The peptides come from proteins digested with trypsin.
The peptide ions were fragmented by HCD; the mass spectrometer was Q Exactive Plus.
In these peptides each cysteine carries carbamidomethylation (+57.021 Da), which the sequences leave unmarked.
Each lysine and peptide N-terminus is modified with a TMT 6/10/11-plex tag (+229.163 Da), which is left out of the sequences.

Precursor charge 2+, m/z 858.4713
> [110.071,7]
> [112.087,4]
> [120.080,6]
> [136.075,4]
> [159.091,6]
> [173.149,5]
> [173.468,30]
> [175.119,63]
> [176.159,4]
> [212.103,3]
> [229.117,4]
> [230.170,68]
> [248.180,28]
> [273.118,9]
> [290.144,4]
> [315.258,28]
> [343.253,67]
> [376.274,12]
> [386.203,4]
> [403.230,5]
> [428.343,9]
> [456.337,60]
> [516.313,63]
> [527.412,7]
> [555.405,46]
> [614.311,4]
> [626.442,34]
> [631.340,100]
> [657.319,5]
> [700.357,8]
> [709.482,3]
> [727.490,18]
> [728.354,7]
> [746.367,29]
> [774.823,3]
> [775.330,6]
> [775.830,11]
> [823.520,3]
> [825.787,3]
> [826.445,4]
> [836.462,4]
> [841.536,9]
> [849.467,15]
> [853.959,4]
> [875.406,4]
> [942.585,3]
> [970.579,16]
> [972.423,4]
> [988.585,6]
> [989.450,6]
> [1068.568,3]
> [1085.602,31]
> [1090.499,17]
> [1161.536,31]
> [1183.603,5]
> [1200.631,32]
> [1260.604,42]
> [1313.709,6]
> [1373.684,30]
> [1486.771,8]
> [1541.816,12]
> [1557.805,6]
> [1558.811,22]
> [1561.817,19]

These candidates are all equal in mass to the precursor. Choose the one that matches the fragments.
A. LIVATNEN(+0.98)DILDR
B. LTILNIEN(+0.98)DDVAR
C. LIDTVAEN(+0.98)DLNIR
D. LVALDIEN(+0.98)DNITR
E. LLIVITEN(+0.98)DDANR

(A)
The counts of b and y ions that match are 23 for A, 4 for B, 6 for C, 6 for D and 6 for E.

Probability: 0.99
Ions assigned:
631.340  y5
230.170  intact tag
343.253  b1
175.119  y1
516.313  y4
456.337  b2
555.405  b3
1260.604  y11
626.442  b4
1200.631  b9
1161.536  y10
1085.602  b8
1373.684  y12
746.367  y6
315.258  a1
727.490  b5
1090.499  y9
970.579  b7
849.467  parent-18^2+
1541.816  b12
428.343  a2
841.536  b6
273.118  y2-17
527.412  a3
728.354  y6-18
1313.709  b10
989.450  y8
1183.603  b9-17
403.230  y3
386.203  y3-17
614.311  y5-17
875.406  y7
112.087  imm. R-17
972.423  y8-17
290.144  y2
229.117  DI internal
942.585  a7
1068.568  b8-17
823.520  b6-18
709.482  b5-18